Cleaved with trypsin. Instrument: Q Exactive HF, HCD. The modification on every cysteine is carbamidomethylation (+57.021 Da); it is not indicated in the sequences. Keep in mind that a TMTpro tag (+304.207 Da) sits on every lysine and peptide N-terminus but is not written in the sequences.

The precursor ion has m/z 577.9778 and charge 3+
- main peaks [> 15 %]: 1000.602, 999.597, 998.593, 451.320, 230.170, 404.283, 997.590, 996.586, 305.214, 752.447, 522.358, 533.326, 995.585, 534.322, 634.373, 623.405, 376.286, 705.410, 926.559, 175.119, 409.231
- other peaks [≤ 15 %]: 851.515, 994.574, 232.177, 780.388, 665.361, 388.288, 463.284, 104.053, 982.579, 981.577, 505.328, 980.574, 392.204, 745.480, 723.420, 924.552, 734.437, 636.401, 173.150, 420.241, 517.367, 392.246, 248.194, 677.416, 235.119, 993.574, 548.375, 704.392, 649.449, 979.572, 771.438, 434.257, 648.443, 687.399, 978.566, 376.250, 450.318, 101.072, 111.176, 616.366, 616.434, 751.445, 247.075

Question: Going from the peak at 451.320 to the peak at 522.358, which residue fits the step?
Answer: The separation is 71.038, consistent with alanine (A) at residue mass 71.037.

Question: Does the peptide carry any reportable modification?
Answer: None to report.

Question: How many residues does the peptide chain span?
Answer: The peptide has 11 residues.

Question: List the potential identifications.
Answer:
* SAAMDQSTNAK: almost certain

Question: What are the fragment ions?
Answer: {"immonium Q": 101.07, "immonium M": 104.05, "cleaved tag": 305.21, "b1": 392.25, "y1": 451.32, "b2": 463.28, "y2-NH3": 505.33, "y2": 522.36, "b3": 534.32, "y3": 636.40, "b4": 665.36, "b5": 780.39}

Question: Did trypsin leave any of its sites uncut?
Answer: Zero.

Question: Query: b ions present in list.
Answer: b1, b2, b3, b4 and b5.

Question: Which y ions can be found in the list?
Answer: y1, y2 and y3.